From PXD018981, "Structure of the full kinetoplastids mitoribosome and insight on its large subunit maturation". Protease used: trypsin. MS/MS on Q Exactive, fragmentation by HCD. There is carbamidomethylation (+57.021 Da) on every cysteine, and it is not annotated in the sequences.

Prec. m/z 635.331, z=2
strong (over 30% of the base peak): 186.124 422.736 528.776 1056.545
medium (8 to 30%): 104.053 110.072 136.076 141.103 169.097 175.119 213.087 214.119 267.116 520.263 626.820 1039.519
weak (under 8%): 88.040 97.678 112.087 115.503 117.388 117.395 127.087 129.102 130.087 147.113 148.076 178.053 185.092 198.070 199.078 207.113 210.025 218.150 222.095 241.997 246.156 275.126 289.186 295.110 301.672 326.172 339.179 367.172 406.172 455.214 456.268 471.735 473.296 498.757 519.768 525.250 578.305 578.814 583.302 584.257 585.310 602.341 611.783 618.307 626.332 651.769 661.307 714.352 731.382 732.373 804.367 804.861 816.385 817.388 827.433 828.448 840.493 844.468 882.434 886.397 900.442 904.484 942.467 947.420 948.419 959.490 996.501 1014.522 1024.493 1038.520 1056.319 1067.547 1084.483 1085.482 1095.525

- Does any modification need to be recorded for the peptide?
  No modification to report.

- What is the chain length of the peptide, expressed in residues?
  Length: 11 residues.

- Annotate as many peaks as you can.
    88.040 imm. D
  112.087 imm. R-NH3
  175.119 y1
  185.092 internal PD-CO
  186.124 a2
  213.087 internal PD
  214.119 b2
  246.156 y2
  301.672 y5++
  326.172 internal PDI
  422.736 y7++
  455.214 internal PDIE
  456.268 y4-NH3
  471.735 y8-NH3++
  473.296 y4
  519.768 y9-H2O++
  520.263 y9-NH3++
  528.776 y9++
  578.305 y10++
  584.257 internal PDIEE
  585.310 y5-NH3
  602.341 y5
  626.332 precursor-H2O++
  626.820 precursor-NH3++
  714.352 y6-NH3
  731.382 y6
  827.433 y7-NH3
  844.468 y7
  942.467 y8-NH3
  959.490 y8
  1039.519 y9-NH3
  1056.545 y9

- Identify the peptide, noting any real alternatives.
  NVPDIEEARAR, 0.99

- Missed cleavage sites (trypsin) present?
  Yes: after R9 (1 in all).